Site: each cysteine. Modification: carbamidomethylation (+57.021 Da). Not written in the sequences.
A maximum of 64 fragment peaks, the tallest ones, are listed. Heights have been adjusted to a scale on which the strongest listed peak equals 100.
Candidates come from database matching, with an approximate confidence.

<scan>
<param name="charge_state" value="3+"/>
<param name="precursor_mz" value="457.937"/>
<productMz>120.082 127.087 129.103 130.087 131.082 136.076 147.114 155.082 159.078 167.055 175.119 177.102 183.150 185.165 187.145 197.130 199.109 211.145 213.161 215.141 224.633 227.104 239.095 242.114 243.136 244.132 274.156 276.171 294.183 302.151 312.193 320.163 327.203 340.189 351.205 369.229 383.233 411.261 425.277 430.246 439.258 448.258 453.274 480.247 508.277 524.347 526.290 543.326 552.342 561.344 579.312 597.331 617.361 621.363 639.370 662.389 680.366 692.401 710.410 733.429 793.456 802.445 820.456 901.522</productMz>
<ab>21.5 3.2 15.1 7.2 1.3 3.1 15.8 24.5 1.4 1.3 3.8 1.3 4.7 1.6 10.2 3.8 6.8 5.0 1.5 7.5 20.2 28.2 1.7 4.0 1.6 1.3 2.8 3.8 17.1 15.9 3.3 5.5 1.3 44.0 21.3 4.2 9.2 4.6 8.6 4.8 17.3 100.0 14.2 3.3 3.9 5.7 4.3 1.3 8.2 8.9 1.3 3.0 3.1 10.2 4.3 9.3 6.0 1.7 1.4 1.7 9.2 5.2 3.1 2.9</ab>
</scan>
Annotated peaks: {"120.082": "imm. F", "127.087": "PG-CO internal", "129.103": "y(1)-H2O", "130.087": "y(1)-NH3", "131.082": "SA-CO internal", "147.114": "y(1)", "155.082": "PG internal", "159.078": "SA internal", "183.150": "a(2)", "185.165": "IV-CO internal", "187.145": "TL-CO internal", "197.130": "TL-H2O internal", "199.109": "PE-CO internal", "211.145": "b(2)", "213.161": "IV internal", "215.141": "TL internal", "224.633": "y(4)^2", "227.104": "PE internal", "243.136": "EI internal", "276.171": "y(2)-H2O", "294.183": "y(2)", "302.151": "PGF internal", "312.193": "a(3)", "340.189": "b(3)", "351.205": "y(3)", "383.233": "ATLP internal", "425.277": "a(4)", "430.246": "y(4)-H2O", "439.258": "PEIV internal", "448.258": "y(4)", "453.274": "b(4)", "524.347": "a(5)", "526.290": "PEIVS internal", "552.342": "b(5)", "561.344": "y(5)", "597.331": "PEIVSA internal", "621.363": "b(6)-H2O", "639.370": "b(6)", "662.389": "y(6)", "692.401": "b(7)-H2O", "710.410": "b(7)", "733.429": "y(7)", "793.456": "b(8)-H2O", "802.445": "y(8)-H2O", "820.456": "y(8)", "901.522": "y(9)-H2O"}
Candidate: IPEIVSATLPGFK
Certainty: 0.98
PTMs: none
Theoretical neutral mass: 1370.7810 Da
Bond coverage: 11 of 12
Neutral mass: 1370.789 Da
Order not fixed by the main ion series: I1-P2

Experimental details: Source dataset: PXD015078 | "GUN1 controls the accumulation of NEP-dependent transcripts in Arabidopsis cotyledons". Species sampled: Arabidopsis thaliana. The sample: strain: Col-0; genotype: wild type; material: seedlings (cotyledons); treatment: lincomycin; time: 6 days after sowing; extract: soluble protein fraction. The peptides come from proteins digested with trypsin. Spectra from Q Exactive.